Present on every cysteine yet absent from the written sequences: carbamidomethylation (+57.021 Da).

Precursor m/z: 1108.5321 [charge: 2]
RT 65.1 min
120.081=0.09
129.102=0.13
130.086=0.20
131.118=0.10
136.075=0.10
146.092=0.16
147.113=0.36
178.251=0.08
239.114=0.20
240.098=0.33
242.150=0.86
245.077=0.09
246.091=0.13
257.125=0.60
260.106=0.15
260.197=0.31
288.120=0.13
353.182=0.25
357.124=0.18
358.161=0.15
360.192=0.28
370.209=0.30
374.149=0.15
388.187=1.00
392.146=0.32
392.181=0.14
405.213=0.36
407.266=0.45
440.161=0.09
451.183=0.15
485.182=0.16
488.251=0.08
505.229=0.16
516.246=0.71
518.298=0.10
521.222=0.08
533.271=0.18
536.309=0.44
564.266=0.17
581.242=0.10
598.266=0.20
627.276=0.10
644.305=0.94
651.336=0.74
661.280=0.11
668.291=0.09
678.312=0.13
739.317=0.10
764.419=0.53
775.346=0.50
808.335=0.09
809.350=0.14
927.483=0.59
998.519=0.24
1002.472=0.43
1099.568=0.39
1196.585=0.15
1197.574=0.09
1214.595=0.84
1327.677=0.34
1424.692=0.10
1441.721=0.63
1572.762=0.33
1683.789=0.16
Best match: [-17.0265]-QYLQQMNIDTAYIDEFIK [0.99]
Modified residues: cyclisation to pyroglutamate on the N-terminus; Chemical formula: C101H150N22O32S; Calculated monoisotopic mass: 2215.0507 Da; Share of listed intensity explained: 85%; Backbone bonds with an ion: 15 of 17; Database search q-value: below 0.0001; Measured neutral mass: 2215.050 Da; Order not fixed by the main ion series: Q1-L3
Assignments: 120.081 is immonium F, 129.102 is y1-H2O+, 130.086 is y1-NH3+, 136.075 is immonium Y, 147.113 is y1+, 242.150 is internal LQ, 245.077 is internal DE, 246.091 is internal MN, 257.125 is internal QQ, 260.106 is internal QM, 260.197 is y2+, 288.120 is internal DTA, 358.161 is internal IDE, 360.192 is a3+, 370.209 is internal LQQ, 374.149 is internal QMN, 388.187 is b3+, 392.146 is internal DEF, 392.181 is internal YID, 405.213 is internal YLQ, 407.266 is y3+, 451.183 is internal DTAY, 488.251 is a4+, 505.229 is internal IDEF, 516.246 is b4+, 518.298 is y4-H2O+, 521.222 is internal YIDE, 533.271 is internal YLQQ, 536.309 is y4+, 627.276 is b5-NH3+, 644.305 is b5+, 651.336 is y5+, 764.419 is y6+, 775.346 is b6+, 927.483 is y7+, 998.519 is y8+, 1002.472 is b8+, 1099.568 is y9+, 1196.585 is y10-H2O+, 1197.574 is y10-NH3+, 1214.595 is y10+, 1327.677 is y11+, 1424.692 is y12-NH3+, 1441.721 is y12+, 1572.762 is y13+, 1683.789 is y14-NH3+

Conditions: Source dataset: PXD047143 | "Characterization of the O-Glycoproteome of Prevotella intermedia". The sample analysed here came from Prevotella intermedia ATCC 25611 = DSM 20706. Recorded for this sample: strain: ATCC 25611. The digesting enzyme was trypsin. MS/MS acquired on Orbitrap Fusion Lumos.